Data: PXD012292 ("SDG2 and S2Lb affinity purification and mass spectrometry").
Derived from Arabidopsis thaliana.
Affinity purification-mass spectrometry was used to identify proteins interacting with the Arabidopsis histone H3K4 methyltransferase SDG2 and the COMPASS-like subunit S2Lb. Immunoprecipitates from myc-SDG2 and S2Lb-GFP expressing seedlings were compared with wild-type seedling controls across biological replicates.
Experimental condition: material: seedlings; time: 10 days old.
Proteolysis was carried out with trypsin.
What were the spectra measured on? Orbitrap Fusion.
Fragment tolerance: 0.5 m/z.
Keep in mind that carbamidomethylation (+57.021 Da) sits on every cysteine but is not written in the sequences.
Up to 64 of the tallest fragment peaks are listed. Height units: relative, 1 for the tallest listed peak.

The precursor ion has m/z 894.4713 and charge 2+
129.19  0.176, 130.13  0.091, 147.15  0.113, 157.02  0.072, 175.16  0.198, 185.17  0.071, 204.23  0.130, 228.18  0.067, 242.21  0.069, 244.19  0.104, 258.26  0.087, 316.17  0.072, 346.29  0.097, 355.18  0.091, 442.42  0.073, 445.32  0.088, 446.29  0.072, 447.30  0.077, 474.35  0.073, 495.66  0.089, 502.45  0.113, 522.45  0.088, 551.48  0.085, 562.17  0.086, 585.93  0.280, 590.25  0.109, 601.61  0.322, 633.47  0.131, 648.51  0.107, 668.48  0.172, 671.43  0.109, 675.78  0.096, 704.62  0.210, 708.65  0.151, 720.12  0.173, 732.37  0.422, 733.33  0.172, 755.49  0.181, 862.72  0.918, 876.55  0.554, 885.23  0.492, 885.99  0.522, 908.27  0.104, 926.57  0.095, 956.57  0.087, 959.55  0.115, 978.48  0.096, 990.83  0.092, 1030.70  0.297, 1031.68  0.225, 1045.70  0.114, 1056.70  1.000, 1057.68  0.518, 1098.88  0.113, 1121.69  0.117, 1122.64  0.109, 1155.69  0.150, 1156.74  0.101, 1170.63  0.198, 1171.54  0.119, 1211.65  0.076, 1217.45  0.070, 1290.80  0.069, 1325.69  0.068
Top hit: KEM[+15.9949]DLVPSGQQLSLAR
Match probability: 90%
Monoisotopic mass: 1786.9247 Da | Backbone bonds with an ion: 7 of 15 | From protein: Ferritin-3, chloroplastic (FER3, Q9LYN2) | Position in protein: 73-88
Marked peaks:
157.02  y1-H2O
175.16  y1
228.18  y2-H2O
258.26  b2
446.29  y4
551.48  b10++
633.47  b5
732.37  b6
733.33  b6 isotope
885.23  p-H2O++
956.57  b9-NH3
959.55  y9
1056.70  y10
1057.68  y10 isotope
1155.69  y11
1156.74  y11 isotope
1211.65  b11-H2O
1325.69  b12-NH3